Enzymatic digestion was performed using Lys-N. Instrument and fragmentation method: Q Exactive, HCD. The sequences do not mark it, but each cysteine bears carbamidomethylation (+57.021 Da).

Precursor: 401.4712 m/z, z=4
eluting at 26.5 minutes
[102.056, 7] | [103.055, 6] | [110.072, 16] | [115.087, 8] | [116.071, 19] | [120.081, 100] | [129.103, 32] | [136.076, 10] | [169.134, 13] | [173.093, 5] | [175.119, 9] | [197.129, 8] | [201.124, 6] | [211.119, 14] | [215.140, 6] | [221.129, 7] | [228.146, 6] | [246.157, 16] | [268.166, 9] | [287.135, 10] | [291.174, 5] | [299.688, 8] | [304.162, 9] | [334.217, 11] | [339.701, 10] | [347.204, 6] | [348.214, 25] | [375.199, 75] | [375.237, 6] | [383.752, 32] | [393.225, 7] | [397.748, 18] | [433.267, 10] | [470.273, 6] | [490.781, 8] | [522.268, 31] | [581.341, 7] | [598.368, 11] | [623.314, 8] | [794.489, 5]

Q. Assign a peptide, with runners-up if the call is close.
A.
#1 KLREAPVADTFARE	very high

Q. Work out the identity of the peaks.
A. 102.056 immonium E | 120.081 immonium F | 169.134 internal-PV-CO | 197.129 internal-PV | 228.146 internal-AR | 268.166 internal-APV | 287.135 y_2-NH3 | 291.174 b_5-NH3++ | 299.688 b_5++ | 304.162 y_2 | 339.701 b_6-NH3++ | 348.214 b_6++ | 375.199 y_3 | 397.748 b_7++ | 433.267 b_8++ | 470.273 internal-LREA | 490.781 b_9++ | 522.268 y_4 | 581.341 b_5-NH3 | 598.368 b_5 | 623.314 y_5 | 794.489 b_7

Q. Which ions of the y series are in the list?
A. y2, y3, y4 and y5.

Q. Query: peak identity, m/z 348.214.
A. m/z 348.214, ion b_6++, the first 6 residues (KLREAP), charge 2+.